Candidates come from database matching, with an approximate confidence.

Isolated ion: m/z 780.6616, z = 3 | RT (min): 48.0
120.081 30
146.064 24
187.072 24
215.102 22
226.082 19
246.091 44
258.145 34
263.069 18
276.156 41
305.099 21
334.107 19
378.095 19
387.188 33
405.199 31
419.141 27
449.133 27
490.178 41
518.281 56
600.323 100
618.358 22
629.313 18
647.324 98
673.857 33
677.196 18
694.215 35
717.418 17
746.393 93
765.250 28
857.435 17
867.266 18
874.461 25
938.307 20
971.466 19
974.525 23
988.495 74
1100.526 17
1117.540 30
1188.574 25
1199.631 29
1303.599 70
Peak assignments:
y2 +EK	276.156
y3 +E	405.199
y4 +L	518.281
y5 +E	647.324
y6 +V	746.393
y7 +Q	874.461
y8 +N	988.495
y9 +E	1117.540
y10 +A	1188.574
y11 +D	1303.599
b2 +[Acetyl]-MM	305.099
b3 +N	419.141
b4 +A	490.178
b7 +DM[Oxidation]D	867.266
b8 +A	938.307
y2-H2O	258.145
y3-H2O	387.188
y5-H2O	629.313
y8-NH3	971.466
a1	146.064
int AD	187.072
int VD	215.102
int MN	246.091
int DM[Oxidation]	263.069
int ADM[Oxidation]	334.107
int DM[Oxidation]D	378.095
int ADM[Oxidation]D	449.133
Best candidate: [Acetyl]-MMNADM[Oxidation]DAVDAENQVELEEK
Assignment confidence: 99%
Calculated mass: 2338.9603 Da; Intensity explained: 71%; Protein match: Short coiled-coil protein (SCOC, Q9UIL1); Residues: 78-97

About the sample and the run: Material from Homo sapiens was analysed. The proteins underwent trypsin digestion. Fragmentation type: HCD.